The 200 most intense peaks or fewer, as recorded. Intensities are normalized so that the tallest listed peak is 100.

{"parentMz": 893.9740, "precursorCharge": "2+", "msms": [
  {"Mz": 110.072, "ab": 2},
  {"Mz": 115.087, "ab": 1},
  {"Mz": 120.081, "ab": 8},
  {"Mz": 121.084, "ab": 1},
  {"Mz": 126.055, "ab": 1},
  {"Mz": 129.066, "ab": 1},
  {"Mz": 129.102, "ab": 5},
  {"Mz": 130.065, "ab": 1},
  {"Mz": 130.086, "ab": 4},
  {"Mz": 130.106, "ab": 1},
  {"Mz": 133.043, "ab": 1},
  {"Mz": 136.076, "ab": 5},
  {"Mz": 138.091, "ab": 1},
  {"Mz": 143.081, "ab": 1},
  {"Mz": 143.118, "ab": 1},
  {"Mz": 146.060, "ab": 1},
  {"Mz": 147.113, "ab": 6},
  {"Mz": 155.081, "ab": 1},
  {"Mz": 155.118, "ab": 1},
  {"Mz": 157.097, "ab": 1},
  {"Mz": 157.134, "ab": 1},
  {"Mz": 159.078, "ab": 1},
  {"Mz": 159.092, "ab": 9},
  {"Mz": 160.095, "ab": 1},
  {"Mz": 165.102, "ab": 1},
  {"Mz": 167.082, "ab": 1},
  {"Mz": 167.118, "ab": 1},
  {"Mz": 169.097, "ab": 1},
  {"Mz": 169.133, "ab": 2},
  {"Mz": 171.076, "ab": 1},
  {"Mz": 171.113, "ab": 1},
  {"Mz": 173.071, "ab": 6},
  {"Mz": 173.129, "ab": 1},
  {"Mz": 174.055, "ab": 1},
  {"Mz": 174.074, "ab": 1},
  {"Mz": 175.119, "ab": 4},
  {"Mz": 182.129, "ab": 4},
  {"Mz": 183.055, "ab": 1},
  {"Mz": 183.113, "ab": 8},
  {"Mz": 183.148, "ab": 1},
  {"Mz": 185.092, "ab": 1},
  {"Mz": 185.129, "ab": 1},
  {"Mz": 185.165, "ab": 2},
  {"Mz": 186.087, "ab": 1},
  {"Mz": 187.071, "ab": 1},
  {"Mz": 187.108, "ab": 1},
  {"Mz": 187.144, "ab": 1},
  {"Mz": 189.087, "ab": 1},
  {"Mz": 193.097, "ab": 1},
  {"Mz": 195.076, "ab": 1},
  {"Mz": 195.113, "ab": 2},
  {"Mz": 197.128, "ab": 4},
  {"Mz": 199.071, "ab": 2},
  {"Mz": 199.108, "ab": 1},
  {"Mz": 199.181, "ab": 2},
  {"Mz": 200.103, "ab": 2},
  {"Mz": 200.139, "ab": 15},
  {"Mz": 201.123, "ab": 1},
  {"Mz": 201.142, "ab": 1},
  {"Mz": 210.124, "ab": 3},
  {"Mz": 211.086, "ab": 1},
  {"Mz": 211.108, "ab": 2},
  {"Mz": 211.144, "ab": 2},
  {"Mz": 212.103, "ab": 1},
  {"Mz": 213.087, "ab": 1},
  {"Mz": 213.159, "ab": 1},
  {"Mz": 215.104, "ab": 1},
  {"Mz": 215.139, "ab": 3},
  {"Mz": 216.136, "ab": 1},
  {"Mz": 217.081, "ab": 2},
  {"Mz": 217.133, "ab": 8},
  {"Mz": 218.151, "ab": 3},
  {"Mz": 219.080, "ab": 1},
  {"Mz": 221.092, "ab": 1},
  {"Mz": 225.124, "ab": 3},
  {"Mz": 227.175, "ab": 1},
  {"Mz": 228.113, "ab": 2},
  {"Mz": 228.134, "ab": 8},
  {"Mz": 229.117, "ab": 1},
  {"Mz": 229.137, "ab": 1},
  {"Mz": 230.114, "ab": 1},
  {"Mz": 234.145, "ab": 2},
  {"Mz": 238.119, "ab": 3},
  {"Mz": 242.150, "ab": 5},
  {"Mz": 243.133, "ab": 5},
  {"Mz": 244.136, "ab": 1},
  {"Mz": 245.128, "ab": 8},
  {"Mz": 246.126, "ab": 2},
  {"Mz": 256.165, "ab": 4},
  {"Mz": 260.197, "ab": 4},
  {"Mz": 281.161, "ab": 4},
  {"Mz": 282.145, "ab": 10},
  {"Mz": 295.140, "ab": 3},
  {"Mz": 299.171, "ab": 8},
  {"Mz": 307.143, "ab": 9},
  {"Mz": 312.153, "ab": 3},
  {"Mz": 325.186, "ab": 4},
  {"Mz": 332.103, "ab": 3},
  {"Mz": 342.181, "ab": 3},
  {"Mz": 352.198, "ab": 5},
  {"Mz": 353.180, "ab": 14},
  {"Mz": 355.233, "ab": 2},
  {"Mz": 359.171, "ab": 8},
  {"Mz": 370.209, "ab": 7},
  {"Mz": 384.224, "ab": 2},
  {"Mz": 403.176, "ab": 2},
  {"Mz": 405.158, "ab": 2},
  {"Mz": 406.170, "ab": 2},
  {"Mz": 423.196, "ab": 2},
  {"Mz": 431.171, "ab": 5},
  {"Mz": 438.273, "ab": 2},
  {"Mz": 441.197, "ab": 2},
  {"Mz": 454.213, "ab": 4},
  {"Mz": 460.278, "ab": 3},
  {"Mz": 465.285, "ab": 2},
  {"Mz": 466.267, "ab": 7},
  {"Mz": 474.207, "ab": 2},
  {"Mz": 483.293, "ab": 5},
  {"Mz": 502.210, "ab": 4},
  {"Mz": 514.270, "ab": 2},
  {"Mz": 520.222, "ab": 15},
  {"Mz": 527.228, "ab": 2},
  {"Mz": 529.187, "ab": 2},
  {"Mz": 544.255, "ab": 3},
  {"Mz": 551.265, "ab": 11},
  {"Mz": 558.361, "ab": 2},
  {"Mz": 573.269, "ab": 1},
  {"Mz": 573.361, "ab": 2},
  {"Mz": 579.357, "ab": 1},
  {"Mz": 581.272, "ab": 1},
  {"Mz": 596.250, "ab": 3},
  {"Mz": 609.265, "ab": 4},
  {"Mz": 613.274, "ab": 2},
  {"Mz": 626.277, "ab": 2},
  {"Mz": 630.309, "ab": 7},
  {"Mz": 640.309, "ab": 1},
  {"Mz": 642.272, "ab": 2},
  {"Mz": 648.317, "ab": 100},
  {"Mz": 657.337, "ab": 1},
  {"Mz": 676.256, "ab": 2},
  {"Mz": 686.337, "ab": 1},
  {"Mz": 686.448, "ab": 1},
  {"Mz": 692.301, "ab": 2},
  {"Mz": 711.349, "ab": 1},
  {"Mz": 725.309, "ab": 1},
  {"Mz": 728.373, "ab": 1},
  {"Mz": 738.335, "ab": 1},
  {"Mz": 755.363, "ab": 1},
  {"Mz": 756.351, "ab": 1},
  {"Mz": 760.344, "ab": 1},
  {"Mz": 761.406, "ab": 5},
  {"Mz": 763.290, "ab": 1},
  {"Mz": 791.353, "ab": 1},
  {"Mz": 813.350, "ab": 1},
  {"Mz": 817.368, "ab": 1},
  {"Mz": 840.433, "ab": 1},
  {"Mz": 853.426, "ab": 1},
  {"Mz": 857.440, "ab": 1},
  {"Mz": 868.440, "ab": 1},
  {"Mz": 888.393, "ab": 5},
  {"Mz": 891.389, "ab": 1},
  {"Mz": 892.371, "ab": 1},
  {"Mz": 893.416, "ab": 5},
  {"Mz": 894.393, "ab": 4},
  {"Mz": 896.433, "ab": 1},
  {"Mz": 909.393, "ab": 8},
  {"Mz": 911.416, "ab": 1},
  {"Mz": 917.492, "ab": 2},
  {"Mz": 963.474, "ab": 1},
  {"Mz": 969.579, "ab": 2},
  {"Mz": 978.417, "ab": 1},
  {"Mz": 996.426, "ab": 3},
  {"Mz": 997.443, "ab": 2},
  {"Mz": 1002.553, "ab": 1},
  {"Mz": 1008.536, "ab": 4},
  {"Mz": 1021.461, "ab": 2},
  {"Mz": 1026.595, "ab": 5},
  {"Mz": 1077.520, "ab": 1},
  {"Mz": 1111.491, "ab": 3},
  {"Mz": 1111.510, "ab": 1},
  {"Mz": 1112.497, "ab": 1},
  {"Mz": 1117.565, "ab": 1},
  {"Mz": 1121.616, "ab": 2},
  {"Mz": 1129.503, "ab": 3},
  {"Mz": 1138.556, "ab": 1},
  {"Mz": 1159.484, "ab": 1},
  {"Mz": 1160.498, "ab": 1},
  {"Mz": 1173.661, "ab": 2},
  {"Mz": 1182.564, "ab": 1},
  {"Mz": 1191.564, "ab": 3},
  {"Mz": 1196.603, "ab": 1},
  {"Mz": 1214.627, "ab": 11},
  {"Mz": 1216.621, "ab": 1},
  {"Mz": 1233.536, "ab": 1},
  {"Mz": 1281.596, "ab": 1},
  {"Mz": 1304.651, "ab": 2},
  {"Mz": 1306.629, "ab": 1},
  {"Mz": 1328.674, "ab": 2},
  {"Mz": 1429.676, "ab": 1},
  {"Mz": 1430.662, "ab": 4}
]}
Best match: QVAALINC(cam)GVIPPFC(cam)K (firm)
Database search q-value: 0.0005 | Neutral mass: 1785.933 Da
Explained peaks: internal-AA-CO 115.087, imm(F) 120.081, imm(F) iso1 121.084, y1-H2O 129.102, y1-NH3 130.086, y1-H2O iso1 130.106, imm(C(cam)) 133.043, internal-AA 143.081, internal-VA-CO 143.118, y1 147.113, internal-GV 157.097, internal-AL-CO 157.134, internal-PP-CO 167.118, internal-VA 171.113, internal-IP-CO 183.148, internal-AL 185.129, internal-VI-CO 185.165, internal-PP 195.113, internal-LI-CO 199.181, a2 200.139, a2 iso1 201.142, b2-H2O 210.124, b2-NH3 211.108, internal-IP 211.144, internal-VI 213.159, internal-PF-CO 217.133, internal-LI 227.175, b2 228.134, b2 iso1 229.137, internal-VAA 242.150, internal-PF 245.128, internal-AAL 256.165, b3-H2O 281.161, b3-NH3 282.145, b3 299.171, y2 307.143, internal-NC(cam)G 332.103, internal-PPF 342.181, b4-H2O 352.198, b4-NH3 353.180, internal-VAAL 355.233, b4 370.209, internal-PFC(cam) 405.158, internal-NC(cam)GV 431.171, y3 454.213, b5-H2O 465.285, b5-NH3 466.267, b5 483.293, internal-PPFC(cam) 502.210, y4 551.265, y5 648.317, y6 761.406, b8-NH3 853.426, y8 917.492, b10-H2O 1008.536, y9 1077.520, b11-H2O 1121.616, y10 1191.564, y11 1304.651

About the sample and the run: Species in the dataset: Spodoptera frugiperda and Trichoplusia ni. Recorded for this sample: strain: Sf21; material: cells; extract: tryptic peptides, high pH reversed-phase prefractionated; method: MaxQuant Andromeda peak list, HCD FTMS. Digestion enzyme: trypsin. Fragment peaks have been charge-reduced to 1+ wherever their charge could be determined.